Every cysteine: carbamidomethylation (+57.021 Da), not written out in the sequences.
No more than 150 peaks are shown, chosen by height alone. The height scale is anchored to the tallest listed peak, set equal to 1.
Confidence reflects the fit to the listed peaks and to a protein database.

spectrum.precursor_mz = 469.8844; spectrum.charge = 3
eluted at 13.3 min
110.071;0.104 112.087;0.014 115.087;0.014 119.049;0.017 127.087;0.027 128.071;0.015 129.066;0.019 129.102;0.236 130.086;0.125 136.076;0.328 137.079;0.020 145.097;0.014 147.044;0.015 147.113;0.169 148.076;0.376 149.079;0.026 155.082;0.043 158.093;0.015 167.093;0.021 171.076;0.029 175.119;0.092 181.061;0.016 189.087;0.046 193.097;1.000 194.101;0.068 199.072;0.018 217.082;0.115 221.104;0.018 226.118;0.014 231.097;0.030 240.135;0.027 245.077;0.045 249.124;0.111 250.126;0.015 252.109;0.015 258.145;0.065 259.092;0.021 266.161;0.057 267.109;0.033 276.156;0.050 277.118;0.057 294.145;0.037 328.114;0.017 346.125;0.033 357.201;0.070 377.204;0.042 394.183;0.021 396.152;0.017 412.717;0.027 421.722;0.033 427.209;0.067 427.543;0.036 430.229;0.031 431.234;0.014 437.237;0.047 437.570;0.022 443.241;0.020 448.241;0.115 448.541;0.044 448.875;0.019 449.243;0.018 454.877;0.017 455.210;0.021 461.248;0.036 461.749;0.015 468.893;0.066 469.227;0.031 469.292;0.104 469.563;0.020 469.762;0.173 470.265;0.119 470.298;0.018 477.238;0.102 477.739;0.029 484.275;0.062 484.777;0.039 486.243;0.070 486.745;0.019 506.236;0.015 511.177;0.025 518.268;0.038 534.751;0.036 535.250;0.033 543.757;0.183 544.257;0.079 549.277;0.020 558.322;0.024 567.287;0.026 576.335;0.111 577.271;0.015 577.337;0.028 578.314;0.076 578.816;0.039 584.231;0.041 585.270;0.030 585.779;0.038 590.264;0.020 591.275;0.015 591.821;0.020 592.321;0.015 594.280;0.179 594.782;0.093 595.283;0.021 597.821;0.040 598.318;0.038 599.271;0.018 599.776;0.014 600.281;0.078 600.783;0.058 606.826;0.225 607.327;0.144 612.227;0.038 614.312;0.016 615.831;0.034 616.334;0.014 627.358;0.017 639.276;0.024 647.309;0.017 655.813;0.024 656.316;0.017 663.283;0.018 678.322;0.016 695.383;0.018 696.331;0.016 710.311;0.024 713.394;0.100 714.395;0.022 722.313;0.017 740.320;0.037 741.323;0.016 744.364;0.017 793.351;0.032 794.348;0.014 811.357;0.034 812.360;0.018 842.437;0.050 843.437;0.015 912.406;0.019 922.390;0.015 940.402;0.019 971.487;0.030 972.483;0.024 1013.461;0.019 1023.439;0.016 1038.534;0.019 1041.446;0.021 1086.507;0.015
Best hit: (carb)-YTEEEHKATEK (prob. 99%)
Molecular formula: C59H90N16O24
Mass error: -0.0 ppm
Bond coverage: 8 of 10
Protein match: GTPase IMAP family member 4 (GIMAP4, Q9NUV9)
Precursor neutral mass: 1406.631 Da
Order not fixed by the main ion series: Y1-E3
Peaks accounted for: 110.07 is H immonium, 129.10 is y1-H2O, 130.09 is y1-NH3, 136.08 is Y immonium, 137.08 is Y immonium 13C, 147.11 is y1, 258.15 is y2-H2O, 276.16 is y2, 357.20 is y6++, 377.20 is y3, 396.15 is int EEH, 412.72 is y7-H2O++, 421.72 is y7++, 430.23 is y4-H2O, 431.23 is y4-H2O 13C, 448.24 is y4, 449.24 is y4 13C, 477.24 is y8-H2O++, 477.74 is y8-H2O++ 13C, 486.24 is y8++, 486.75 is y8++ 13C, 558.32 is y5-H2O, 576.34 is y5, 577.34 is y5 13C, 695.38 is y6-H2O, 713.39 is y6, 714.40 is y6 13C, 842.44 is y7, 843.44 is y7 13C, 971.49 is y8, 972.48 is y8 13C

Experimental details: Organism: Homo sapiens. Experimental condition: clinical group: histologically normal; time: adult; material: natural killer cells; extract: SDS-PAGE gel protein fractionation; method: gel fractionation, LTQ Orbitrap Elite; fraction: 16. The enzyme used for digestion was trypsin. Note that fragmentation was by HCD.